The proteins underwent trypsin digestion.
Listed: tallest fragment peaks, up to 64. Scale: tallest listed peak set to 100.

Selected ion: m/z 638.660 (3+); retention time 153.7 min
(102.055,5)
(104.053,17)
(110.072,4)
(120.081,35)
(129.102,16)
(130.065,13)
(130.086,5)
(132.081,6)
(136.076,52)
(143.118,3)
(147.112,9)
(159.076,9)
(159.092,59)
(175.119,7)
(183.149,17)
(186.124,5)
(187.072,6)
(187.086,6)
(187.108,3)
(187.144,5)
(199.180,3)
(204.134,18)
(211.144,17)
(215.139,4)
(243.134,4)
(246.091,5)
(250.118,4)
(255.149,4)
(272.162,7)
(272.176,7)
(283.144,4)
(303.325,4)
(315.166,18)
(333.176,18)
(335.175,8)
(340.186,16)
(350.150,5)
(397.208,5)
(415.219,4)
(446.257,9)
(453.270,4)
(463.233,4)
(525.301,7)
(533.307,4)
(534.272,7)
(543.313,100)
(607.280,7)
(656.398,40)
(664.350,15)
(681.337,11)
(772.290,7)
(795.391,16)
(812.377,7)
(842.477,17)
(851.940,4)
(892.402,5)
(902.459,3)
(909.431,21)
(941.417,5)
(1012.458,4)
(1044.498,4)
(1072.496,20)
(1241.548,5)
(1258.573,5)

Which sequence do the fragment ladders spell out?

Precursor (3+) at m/z 638.660: neutral mass 1912.958 Da.

Take water plus a proton (19.018) as the start and read the y series from the C-terminus:
y1 147.112: +128.094 = K
y2 204.134: +57.022 = G
y3 333.176: +129.042 = E
y4 446.257: +113.081 = L/I
y5 543.313: +97.056 = P
y6 656.398: +113.085 = L/I
y7 842.477: +186.079 = W
Beyond the last y ion, up to the whole peptide (MH+): 1071.49 = residues not identified by this step

b ladder from the N-terminus, baseline proton = 1.007:
b2 186.124: +185.117 = a mass that would fit G + K
b? 533.307: +347.183 = residues not identified by this step
b? 664.350: +131.043 = M
b? 795.391: +131.041 = M
b? 909.431: +114.040 = N
b? 1072.496: +163.065 = Y
b? 1258.573: +186.077 = W

These singly charged ions give only part of the sequence: [185.117 Da][347.183 Da]MMNYWLPLEGK. L = Leu or Ile.

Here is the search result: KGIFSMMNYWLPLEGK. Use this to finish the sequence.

- KG: calculated 185.116, observed 185.117
- IFS: calculated 347.185, observed 347.183
The whole peptide comes to 1912.958 Da, against 1912.958 measured.

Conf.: 99%
Fragment ions: 147.112 [y1], 204.134 [y2], 333.176 [y3], 446.257 [y4], 543.313 [y5], 272.162 [y5^2], 656.398 [y6], 842.477 [y7], 186.124 [b2], 533.307 [b5], 664.350 [b6], 795.391 [b7], 909.431 [b8], 1072.496 [b9], 1258.573 [b10], 129.102 [y1-H2O], 130.086 [y1-NH3], 187.108 [y2-NH3], 315.166 [y3-H2O], 525.301 [y5-H2O], 892.402 [b8-NH3], 1241.548 [b10-NH3], 1044.498 [a9], 159.076 [internal-EG-CO], 183.149 [internal-LP-CO], 187.072 [internal-EG], 211.144 [internal-LP], 215.139 [internal-LE-CO], 243.134 [internal-LE], 246.091 [internal-MN], 340.186 [internal-PLE], 350.150 [internal-YW], 397.208 [internal-PLEG], 453.270 [internal-LPLE], 463.233 [internal-YWL], 102.055 [imm(E)], 104.053 [imm(M)], 120.081 [imm(F)], 136.076 [imm(Y)], 159.092 [imm(W)]